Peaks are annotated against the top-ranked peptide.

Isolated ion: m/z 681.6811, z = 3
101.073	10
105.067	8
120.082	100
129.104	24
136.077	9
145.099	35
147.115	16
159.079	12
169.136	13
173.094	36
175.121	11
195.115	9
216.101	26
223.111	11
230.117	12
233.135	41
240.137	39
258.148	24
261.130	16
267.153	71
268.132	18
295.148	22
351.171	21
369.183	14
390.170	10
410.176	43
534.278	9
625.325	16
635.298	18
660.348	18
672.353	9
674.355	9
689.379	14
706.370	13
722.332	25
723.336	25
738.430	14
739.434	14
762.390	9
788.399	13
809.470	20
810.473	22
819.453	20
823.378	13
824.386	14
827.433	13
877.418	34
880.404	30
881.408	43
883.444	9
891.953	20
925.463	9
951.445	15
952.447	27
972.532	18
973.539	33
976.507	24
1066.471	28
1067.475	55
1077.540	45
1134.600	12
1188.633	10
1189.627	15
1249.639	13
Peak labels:
120.082  Imm-F
175.121  y1
233.135  a2
261.130  b2
390.170  b3
625.325  y11 2+
660.348  prec-CH4SO 3+
674.355  y6
689.379  y12 2+
788.399  y7
827.433  y14 2+
883.444  y15-NH3 2+
891.953  y15 2+
925.463  y8
1249.639  y11
Proposed peptide: M[+15.9949]IEFEKPNIHNIEEGAR
Confidence in the match: 99%
Modifications: oxidation on M1 | Chemical formula: C88H139N25O29S | Calculated monoisotopic mass: 2041.9891 Da | Explained intensity: 22% | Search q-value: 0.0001 | Protein's organism: Leuconostoc gelidum
Another precursor seems to contribute: FFDAGTSGGMSGAR (2+, m/z 680.81): b2 295.148, b3 410.176, y7 635.298, y8 722.332, y9 823.378, y10 880.404, y11 951.445, y12 1066.471

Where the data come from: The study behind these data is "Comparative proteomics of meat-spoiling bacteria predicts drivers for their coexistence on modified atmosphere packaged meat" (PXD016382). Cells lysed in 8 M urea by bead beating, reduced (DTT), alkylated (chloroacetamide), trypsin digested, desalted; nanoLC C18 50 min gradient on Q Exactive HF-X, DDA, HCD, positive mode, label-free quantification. The enzyme used for digestion was trypsin. The spectra come from Q Exactive HF-X, and fragmentation was by HCD.